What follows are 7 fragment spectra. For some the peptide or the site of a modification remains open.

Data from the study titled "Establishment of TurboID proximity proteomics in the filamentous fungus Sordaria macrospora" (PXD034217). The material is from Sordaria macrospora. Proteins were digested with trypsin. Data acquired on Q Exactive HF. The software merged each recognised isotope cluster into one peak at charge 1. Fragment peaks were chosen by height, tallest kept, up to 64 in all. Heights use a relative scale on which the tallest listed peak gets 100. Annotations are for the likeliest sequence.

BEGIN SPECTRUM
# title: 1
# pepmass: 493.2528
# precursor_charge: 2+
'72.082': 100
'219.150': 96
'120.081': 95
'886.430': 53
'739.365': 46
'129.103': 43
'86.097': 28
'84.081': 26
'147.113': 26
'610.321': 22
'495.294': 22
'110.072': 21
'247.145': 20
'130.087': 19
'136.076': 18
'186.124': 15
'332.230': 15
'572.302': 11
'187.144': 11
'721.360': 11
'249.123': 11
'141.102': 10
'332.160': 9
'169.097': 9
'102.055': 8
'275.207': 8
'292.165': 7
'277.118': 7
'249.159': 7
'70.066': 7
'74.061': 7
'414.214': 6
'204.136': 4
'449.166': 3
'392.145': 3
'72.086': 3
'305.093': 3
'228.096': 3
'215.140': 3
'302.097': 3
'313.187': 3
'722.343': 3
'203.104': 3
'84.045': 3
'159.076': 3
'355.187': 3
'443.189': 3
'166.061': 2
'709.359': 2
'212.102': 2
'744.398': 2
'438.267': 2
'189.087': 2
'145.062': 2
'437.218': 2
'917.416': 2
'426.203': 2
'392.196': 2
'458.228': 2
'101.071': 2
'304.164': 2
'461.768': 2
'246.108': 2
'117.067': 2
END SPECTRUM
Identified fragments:
m/z 147.113: y1
m/z 332.230: y2
m/z 495.294: y3
m/z 610.321: y4
m/z 739.365: y5
m/z 886.430: y6
m/z 247.145: b2
m/z 129.103: y1-H2O
m/z 130.087: y1-NH3
m/z 721.360: y5-H2O
m/z 722.343: y5-NH3
m/z 219.150: a2
m/z 249.123: internal FE-CO
m/z 277.118: internal FE
m/z 392.145: internal FED
m/z 72.082: imm V
m/z 84.045: imm E-H2O
m/z 84.081: imm K-NH3
m/z 102.055: imm E
m/z 120.081: imm F
m/z 136.076: imm Y
Candidates, best first:
  VFEDYK[+57.0215]K, moderate

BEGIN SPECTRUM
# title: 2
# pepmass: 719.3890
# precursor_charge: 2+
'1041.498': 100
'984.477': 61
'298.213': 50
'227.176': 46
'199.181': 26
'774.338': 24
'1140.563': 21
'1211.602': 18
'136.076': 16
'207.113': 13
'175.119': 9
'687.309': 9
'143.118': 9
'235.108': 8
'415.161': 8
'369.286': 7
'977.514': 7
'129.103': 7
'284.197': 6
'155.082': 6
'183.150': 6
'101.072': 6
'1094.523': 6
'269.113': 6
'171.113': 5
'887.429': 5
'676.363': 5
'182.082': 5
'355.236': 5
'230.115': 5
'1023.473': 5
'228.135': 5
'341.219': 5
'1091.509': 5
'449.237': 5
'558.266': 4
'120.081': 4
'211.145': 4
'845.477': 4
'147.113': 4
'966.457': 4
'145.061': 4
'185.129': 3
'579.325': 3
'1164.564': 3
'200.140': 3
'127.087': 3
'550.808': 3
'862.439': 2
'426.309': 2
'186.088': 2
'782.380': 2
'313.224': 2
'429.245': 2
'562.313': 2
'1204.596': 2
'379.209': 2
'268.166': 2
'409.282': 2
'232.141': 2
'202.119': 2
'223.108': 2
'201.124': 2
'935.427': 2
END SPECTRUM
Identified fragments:
m/z 175.119: y1
m/z 558.266: y5
m/z 687.309: y6
m/z 774.338: y7
m/z 887.429: y8
m/z 984.477: y9
m/z 1041.498: y10
m/z 1140.563: y11
m/z 1211.602: y12
m/z 227.176: b2
m/z 298.213: b3
m/z 966.457: y9-H2O
m/z 199.181: a2
m/z 127.087: internal GP-CO
m/z 143.118: internal AV-CO
m/z 155.082: internal GP
m/z 171.113: internal AV
m/z 183.150: internal PL-CO
m/z 185.129: internal LA
m/z 186.088: internal GQ
m/z 201.124: internal LS
m/z 211.145: internal PL
m/z 228.135: internal AVG
m/z 268.166: internal GPL
m/z 284.197: internal LAV
m/z 341.219: internal LAVG
m/z 101.072: imm Q
Candidates, best first:
  LLAVGPLSEN[-17.0265]TGQR, low
  LLAVGPLSENTGQ[-17.0265]R, very low

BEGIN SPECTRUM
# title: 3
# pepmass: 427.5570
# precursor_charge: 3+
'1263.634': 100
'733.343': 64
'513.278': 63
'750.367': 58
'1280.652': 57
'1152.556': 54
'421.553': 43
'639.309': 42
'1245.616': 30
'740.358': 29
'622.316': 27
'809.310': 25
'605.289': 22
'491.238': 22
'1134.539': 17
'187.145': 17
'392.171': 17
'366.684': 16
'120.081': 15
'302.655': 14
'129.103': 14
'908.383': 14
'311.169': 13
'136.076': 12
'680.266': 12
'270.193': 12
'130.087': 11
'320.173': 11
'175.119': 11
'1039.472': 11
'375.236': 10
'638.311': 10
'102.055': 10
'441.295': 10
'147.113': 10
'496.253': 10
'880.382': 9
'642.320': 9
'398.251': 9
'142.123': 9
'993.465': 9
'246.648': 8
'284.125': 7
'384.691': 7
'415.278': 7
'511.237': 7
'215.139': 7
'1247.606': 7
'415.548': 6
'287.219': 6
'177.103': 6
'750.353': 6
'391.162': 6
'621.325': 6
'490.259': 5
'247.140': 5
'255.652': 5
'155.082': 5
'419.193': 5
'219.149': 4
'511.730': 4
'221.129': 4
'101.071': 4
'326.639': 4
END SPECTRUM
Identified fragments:
m/z 147.113: y1
m/z 187.145: y3++
m/z 320.173: y5++
m/z 384.691: y6++
m/z 270.193: b2
m/z 398.251: b3
m/z 513.278: b4
m/z 642.320: b5
m/z 809.310: b6
m/z 908.383: b7
m/z 511.237: b8++
m/z 1134.539: b9
m/z 129.103: y1-H2O
m/z 130.087: y1-NH3
m/z 621.325: y5-H2O
m/z 622.316: y5-NH3
m/z 311.169: y5-H2O++
m/z 750.367: y6-H2O
m/z 993.465: y8-H2O
m/z 496.253: b4-NH3
m/z 880.382: a7
m/z 421.553: prec-H2O+++
m/z 1280.652: prec
m/z 101.071: imm Q
m/z 102.055: imm E
Candidates, best first:
  RLQDEEVILK, carrying a calcium ion in place of two protons (+37.947 Da) at an undetermined site, high

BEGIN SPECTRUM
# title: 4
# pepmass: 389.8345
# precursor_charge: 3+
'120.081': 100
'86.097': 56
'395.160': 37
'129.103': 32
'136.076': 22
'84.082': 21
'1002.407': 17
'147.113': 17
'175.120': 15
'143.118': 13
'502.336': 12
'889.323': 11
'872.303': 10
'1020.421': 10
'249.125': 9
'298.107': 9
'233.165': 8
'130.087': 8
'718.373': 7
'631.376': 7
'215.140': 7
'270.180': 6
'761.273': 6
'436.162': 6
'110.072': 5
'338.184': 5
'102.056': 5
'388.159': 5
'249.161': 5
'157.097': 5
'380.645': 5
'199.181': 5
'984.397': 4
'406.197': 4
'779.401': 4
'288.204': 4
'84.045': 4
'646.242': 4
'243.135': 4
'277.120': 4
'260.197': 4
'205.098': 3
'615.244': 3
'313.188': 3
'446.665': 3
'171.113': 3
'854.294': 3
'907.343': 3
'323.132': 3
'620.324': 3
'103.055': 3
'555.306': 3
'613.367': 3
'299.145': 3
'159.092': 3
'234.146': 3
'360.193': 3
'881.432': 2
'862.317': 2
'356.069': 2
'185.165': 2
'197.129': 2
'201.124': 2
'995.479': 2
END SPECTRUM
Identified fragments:
m/z 147.113: y1
m/z 234.146: y2
m/z 907.343: y7
m/z 1020.421: y8
m/z 129.103: y1-H2O
m/z 130.087: y1-NH3
m/z 646.242: y5-NH3
m/z 323.132: y5-H2O++
m/z 761.273: y6-NH3
m/z 380.645: y6-H2O++
m/z 889.323: y7-H2O
m/z 1002.407: y8-H2O
m/z 233.165: a2
m/z 215.140: internal LE-CO
m/z 243.135: internal LE
m/z 84.045: imm E-H2O
m/z 84.082: imm K-NH3
m/z 86.097: imm L/I
m/z 102.056: imm E
m/z 120.081: imm F
m/z 136.076: imm Y
Candidates, best first:
  FLEDEYVSK and a calcium ion in place of two protons (+37.947 Da), position not fixed by the fragments, high

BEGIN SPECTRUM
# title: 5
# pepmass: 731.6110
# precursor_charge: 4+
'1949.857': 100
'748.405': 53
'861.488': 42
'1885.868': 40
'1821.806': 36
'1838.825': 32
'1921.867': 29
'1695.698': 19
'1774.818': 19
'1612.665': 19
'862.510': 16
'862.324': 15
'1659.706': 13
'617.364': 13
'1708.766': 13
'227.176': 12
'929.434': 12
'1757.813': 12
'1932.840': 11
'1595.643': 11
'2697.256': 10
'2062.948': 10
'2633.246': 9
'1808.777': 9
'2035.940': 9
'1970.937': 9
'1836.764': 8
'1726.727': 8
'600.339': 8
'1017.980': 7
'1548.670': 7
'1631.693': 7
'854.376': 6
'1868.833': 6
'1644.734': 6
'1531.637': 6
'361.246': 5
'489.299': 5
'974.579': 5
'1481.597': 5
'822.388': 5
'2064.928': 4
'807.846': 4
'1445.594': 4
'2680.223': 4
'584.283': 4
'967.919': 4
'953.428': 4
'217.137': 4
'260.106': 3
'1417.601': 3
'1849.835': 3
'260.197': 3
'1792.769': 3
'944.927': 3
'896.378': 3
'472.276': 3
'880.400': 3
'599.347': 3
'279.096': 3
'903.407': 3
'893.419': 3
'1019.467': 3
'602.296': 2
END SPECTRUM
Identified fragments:
m/z 260.197: y2
m/z 361.246: y3
m/z 489.299: y4
m/z 617.364: y5
m/z 748.405: y6
m/z 861.488: y7
m/z 974.579: y8
m/z 1849.835: y15
m/z 2697.256: y22
m/z 227.176: b2
m/z 1821.806: b15
m/z 1949.857: b16
m/z 2062.948: b17
m/z 472.276: y4-NH3
m/z 599.347: y5-H2O
m/z 600.339: y5-NH3
m/z 2633.246: y22-CH4SO
m/z 2680.223: y22-NH3
m/z 1757.813: b15-CH4SO
m/z 1885.868: b16-CH4SO
m/z 1932.840: b16-NH3
m/z 1921.867: a16
m/z 260.106: internal MQ
m/z 279.096: internal YD
Candidates, best first:
  LLYDTLQNILM[+15.9949]GYDNQIIMQQTLK with a calcium ion in place of two protons (+37.947 Da) (unlocalised), low

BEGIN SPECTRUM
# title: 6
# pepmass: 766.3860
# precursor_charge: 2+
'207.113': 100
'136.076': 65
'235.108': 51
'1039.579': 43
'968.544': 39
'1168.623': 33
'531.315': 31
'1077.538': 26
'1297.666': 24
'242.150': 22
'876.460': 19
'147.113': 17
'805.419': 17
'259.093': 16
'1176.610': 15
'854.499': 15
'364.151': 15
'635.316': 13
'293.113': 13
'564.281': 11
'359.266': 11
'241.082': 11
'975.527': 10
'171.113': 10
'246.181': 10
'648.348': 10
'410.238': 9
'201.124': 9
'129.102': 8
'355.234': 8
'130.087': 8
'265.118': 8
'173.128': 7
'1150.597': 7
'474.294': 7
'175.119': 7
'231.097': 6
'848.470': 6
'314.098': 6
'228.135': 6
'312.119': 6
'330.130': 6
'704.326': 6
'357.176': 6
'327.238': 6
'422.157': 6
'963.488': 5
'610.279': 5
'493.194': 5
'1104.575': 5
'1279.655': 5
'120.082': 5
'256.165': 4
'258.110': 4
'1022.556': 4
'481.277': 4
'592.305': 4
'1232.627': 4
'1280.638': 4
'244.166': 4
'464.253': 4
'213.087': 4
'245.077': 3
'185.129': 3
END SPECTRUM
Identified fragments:
m/z 147.113: y1
m/z 246.181: y2
m/z 359.266: y3
m/z 474.294: y4
m/z 531.315: y5
m/z 854.499: y8
m/z 968.544: y9
m/z 1039.579: y10
m/z 1168.623: y11
m/z 1297.666: y12
m/z 235.108: b2
m/z 364.151: b3
m/z 493.194: b4
m/z 129.102: y1-H2O
m/z 130.087: y1-NH3
m/z 1022.556: y10-NH3
m/z 1279.655: y12-H2O
m/z 1280.638: y12-NH3
m/z 207.113: a2
m/z 171.113: internal LG
m/z 231.097: internal EE-CO
m/z 241.082: internal EE-H2O
m/z 259.093: internal EE
m/z 265.118: internal YE-CO
m/z 293.113: internal YE
m/z 312.119: internal EEA-H2O
m/z 330.130: internal EEA
m/z 422.157: internal YEE
m/z 136.076: imm Y
Candidates, best first:
  AYEEAND[-18.0106]LLGDIVK, high
Monoisotopic mass: 1530.7566 Da

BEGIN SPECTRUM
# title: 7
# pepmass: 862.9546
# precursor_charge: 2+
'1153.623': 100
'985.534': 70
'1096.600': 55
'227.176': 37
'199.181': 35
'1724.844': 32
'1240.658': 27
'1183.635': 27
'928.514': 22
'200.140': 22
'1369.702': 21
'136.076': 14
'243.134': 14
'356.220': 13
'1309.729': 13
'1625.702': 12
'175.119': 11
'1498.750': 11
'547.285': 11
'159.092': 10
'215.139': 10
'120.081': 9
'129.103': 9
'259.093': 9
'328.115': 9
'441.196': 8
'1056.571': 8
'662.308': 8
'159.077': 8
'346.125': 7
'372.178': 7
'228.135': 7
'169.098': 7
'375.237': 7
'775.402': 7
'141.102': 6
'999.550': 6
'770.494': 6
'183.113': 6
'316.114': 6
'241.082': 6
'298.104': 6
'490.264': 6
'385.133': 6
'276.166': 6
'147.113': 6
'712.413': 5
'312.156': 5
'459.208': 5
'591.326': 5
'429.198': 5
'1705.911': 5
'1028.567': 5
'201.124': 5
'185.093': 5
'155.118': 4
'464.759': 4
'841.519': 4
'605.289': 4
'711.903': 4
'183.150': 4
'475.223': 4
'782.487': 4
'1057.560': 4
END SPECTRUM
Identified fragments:
m/z 175.119: y1
m/z 276.166: y2
m/z 375.237: y3
m/z 547.285: y4
m/z 662.308: y5
m/z 775.402: y6
m/z 985.534: y8
m/z 1056.571: y9
m/z 1153.623: y10
m/z 1240.658: y11
m/z 1369.702: y12
m/z 1498.750: y13
m/z 227.176: b2
m/z 356.220: b3
m/z 199.181: a2
m/z 141.102: internal PA-CO
m/z 169.098: internal PA
m/z 183.113: internal VT-H2O
m/z 185.093: internal SP
m/z 201.124: internal VT
m/z 215.139: internal LE-CO
m/z 241.082: internal EE-H2O
m/z 243.134: internal LE
m/z 259.093: internal EE
m/z 328.115: internal EES-H2O
m/z 346.125: internal EES
m/z 372.178: internal LEE
m/z 459.208: internal LEES
Candidates, best first:
  ILEESPAPLLDD[+57.0215]VTR, very low
  ILEESPAPLLD[+57.0215]DVTR, very low
  ILEE[+57.0215]SPAPLLDDVTR, very low